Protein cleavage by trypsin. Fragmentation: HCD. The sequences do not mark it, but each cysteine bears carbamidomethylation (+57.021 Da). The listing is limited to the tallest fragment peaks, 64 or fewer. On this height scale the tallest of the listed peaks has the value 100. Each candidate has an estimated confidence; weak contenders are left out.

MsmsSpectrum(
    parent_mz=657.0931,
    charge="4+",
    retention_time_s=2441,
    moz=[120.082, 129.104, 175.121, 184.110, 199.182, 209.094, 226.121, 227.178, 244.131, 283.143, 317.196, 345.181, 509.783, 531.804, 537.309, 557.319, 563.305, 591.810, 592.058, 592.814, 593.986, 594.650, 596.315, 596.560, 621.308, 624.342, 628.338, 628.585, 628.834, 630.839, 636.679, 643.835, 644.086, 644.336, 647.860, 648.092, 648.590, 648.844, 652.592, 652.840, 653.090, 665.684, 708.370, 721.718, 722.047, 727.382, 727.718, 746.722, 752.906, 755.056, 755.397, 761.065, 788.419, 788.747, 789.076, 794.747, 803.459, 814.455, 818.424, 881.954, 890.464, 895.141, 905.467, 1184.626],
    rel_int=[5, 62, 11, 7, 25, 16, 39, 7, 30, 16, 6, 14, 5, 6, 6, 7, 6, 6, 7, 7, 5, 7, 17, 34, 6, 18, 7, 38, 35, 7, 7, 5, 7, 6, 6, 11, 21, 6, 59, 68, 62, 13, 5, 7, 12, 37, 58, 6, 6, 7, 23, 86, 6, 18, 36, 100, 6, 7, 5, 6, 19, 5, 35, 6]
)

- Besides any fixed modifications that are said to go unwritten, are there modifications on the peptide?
  No, there is none to report.

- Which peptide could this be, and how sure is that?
  1. DKTTGQSKGFAFISFHRREDAAR 99%

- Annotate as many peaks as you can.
  175.121: y1
317.196: y3
752.906: y12(2+)
788.419: y13(2+)
890.464: y15(2+)
636.679: y16(3+)
665.684: y17(3+)
708.370: y18(3+)
727.382: y19(3+)
761.065: y20(3+)
794.747: y21(3+)
596.315: y21(4+)
628.338: y22(4+)
244.131: b2
345.181: b3
881.954: y15-NH3(2+)
226.121: b2-H2O
652.592: p-H2O(4+)
652.840: p-NH3(4+)
120.082: imm(F)
596.560: y21(4+) 13C
653.090: p-NH3(4+) 13C
727.718: y19(3+) 13C